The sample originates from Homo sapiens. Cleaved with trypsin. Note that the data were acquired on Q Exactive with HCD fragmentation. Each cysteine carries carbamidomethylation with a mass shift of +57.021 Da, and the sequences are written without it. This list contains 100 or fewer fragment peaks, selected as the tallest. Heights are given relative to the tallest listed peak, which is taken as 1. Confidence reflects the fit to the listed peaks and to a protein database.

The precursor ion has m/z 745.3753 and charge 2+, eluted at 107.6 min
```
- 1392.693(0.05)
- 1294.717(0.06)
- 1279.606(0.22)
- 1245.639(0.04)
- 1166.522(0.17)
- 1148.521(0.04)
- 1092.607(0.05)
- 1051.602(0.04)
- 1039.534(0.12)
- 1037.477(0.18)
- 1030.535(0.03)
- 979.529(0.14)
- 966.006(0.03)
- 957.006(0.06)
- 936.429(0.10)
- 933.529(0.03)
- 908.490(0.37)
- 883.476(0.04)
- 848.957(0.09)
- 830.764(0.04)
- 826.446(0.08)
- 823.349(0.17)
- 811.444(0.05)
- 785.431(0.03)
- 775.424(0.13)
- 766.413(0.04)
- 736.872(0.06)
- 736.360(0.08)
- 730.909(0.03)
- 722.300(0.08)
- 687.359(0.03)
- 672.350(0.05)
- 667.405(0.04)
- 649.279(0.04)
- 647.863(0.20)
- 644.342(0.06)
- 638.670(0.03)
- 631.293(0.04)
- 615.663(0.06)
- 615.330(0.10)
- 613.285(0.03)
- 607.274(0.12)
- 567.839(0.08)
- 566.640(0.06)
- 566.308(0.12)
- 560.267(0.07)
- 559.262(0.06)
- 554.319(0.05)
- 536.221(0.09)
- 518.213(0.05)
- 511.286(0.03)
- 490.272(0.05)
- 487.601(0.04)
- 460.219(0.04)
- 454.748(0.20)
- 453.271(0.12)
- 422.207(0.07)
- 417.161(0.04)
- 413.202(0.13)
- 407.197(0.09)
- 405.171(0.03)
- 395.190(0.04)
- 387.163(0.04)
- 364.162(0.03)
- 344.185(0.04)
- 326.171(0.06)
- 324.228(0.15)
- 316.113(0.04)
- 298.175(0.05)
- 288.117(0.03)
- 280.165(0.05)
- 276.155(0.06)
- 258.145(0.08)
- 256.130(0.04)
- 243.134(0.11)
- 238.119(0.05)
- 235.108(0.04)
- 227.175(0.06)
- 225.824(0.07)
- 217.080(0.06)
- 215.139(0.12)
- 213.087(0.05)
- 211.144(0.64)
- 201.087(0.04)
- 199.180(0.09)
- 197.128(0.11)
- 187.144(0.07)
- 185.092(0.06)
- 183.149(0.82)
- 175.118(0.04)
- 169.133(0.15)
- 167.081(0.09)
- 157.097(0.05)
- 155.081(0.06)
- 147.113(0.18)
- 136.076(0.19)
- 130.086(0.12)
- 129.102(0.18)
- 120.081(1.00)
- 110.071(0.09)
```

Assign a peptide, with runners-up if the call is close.
1. PLLETLTDAEMEK (very high, 99%)

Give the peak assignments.
a2 183.149 | b2 211.144 | y11 1279.606 | y1-H2O 129.102 | y1 147.113 | y9 1037.477 | y7 823.349 | y10 1166.522 | b3 324.228 | y1-NH3 130.086 | y5 607.274 | b4 453.271 | y8 936.429 | y3 407.197 | y6 722.300 | y2-H2O 258.145 | y2 276.155 | y12 1392.693 | b5 554.319 | b6 667.405 | b8 883.476 | int. TDAE 417.161 | y10-H2O 1148.521 | int. DAE 316.113 | int. TDA 288.117

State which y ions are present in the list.
y1, y2, y3, y5, y6, y7, y8, y9, y10, y11 and y12.